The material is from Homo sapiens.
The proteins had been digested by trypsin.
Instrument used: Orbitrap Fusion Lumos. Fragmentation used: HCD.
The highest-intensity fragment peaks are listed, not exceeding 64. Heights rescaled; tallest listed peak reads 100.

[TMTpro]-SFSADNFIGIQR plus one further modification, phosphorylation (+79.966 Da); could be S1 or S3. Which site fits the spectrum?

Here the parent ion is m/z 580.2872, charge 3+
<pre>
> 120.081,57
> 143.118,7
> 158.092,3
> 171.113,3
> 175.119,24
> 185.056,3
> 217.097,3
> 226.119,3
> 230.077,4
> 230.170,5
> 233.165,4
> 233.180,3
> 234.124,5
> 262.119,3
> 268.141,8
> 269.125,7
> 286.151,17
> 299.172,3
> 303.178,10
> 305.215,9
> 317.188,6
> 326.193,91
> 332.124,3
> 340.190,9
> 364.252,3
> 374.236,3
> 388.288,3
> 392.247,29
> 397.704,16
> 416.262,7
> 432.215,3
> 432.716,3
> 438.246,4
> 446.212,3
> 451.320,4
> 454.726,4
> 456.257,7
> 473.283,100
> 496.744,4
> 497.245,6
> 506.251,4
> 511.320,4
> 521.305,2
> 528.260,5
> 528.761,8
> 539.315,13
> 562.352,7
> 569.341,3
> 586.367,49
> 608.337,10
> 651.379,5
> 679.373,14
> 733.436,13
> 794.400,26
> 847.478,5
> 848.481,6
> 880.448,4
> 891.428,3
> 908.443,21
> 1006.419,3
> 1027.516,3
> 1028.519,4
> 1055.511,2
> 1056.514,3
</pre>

Assigned site S3: [TMTpro]-SFS[Phospho]ADNFIGIQR. b1 at 392.247 and b2 at 539.315 will fit S3 but will not fit S1.

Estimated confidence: firm
Peak identities: 175.119 (y1); 303.178 (y2); 416.262 (y3); 473.283 (y4); 586.367 (y5); 733.436 (y6); 847.478 (y7); 392.247 (b1); 539.315 (b2); 1006.419 (b6); 158.092 (y1-NH3); 286.151 (y2-NH3); 456.257 (y4-NH3); 569.341 (y5-NH3); 521.305 (b2-H2O); 608.337 (b3-H3PO4); 679.373 (b4-H3PO4); 794.400 (b5-H3PO4); 908.443 (b6-H3PO4); 1055.511 (b7-H3PO4); 364.252 (a1); 511.320 (a2); 143.118 (internal IG-CO); 171.113 (internal IG); 230.077 (internal DN); 234.124 (internal NF-CO); 262.119 (internal NF); 299.172 (internal GIQ); 120.081 (immonium F); 305.215 (cleaved tag)